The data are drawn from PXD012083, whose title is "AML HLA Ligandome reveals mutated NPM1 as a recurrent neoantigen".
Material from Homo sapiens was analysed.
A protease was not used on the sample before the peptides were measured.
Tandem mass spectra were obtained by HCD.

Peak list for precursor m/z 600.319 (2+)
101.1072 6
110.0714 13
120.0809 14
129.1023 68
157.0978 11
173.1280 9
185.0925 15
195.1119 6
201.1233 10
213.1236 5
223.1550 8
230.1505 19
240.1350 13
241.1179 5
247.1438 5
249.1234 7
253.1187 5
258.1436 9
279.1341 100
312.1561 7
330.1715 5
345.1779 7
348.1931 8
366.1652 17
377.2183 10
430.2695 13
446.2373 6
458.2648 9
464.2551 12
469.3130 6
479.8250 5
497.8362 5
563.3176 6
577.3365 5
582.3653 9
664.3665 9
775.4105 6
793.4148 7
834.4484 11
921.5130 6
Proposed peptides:
* KETVFTKSPY (0.90)
PTMs: none; Formula: C56H86N12O17; Calculated mass: 1198.6234 Da; Backbone bonds with an ion: 4 of 9; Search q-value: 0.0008; Protein match: Small ribosomal subunit protein uS5 (RPS2, P15880); Location: 257-266; Organism: Homo sapiens; Neutral mass: 1198.623 Da; Residues the ladder does not order: K1-E2, T3-V4, F5-K7, P9-Y10
Fragment annotation:
101.1072 6 a(1)
110.0714 13 ?
120.0809 14 Imm-F
129.1023 68 ?
157.0978 11 int(SP-CO)
173.1280 9 int(TV-CO)
185.0925 15 int(SP)
195.1119 6 ?
201.1233 10 int(TV)
213.1236 5 ?
223.1550 8 ?
230.1505 19 a(2)
240.1350 13 b(2)-H2O
241.1179 5 b(2)-NH3
247.1438 5 int(VF)
249.1234 7 int(FT)
253.1187 5 ?
258.1436 9 b(2)
279.1341 100 y(2)
312.1561 7 ?
330.1715 5 ?
345.1779 7 b(6)-NH3++
348.1931 8 int(TVF)
366.1652 17 y(3)
377.2183 10 int(FTK)
430.2695 13 a(4)
446.2373 6 ?
458.2648 9 b(4)
464.2551 12 ?
469.3130 6 ?
479.8250 5 ?
497.8362 5 ?
563.3176 6 ?
577.3365 5 ?
582.3653 9 ?
664.3665 9 ?
775.4105 6 ?
793.4148 7 ?
834.4484 11 ?
921.5130 6 b(8)